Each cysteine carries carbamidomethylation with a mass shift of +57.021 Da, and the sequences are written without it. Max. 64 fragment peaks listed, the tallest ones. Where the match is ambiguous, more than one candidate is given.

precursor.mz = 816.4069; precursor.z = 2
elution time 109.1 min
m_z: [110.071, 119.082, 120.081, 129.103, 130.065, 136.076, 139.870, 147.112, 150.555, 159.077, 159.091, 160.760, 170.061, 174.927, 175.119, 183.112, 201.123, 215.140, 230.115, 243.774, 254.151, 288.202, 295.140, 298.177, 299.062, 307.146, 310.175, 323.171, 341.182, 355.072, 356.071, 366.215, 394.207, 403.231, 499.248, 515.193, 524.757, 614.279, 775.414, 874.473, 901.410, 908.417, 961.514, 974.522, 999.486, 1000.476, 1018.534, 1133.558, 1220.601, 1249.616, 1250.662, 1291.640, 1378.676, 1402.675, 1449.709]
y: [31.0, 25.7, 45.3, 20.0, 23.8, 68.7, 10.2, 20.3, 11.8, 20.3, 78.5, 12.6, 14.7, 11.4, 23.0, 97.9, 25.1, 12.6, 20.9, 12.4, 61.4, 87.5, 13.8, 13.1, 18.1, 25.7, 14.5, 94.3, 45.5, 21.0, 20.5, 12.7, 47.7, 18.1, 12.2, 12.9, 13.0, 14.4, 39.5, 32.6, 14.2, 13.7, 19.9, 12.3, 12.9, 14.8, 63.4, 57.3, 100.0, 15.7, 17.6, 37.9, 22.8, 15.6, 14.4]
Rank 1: (+26.02)-VGASASDGSVCVLDLR 90%
Calculated mass: 1630.7985 Da
Error: +0.5 ppm
Explained intensity: 57%
Cleavages seen: 12 of 15
Neutral mass: 1630.799 Da
Fragment assignments:
m/z 159.077: int AS
m/z 175.119: y1
m/z 183.112: b2
m/z 230.115: int ASA
m/z 254.151: b3
m/z 288.202: y2
m/z 323.171: b4-H2O
m/z 341.182: b4
m/z 394.207: b5-H2O
m/z 403.231: y3
m/z 499.248: b6
m/z 614.279: b7
m/z 775.414: y6
m/z 874.473: y7
m/z 961.514: y8
m/z 1018.534: y9
m/z 1133.558: y10
m/z 1220.601: y11
m/z 1291.640: y12
m/z 1378.676: y13
m/z 1449.709: y14

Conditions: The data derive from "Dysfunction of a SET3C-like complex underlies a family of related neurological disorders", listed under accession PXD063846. Sample: Mus musculus. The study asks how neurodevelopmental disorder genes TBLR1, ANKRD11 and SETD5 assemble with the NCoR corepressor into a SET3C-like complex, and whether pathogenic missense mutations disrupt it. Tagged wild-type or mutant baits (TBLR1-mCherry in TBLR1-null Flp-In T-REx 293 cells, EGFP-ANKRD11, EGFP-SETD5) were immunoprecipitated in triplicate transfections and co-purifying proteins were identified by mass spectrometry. Enzymatic digestion was performed using trypsin. Note that fragmentation was by HCD.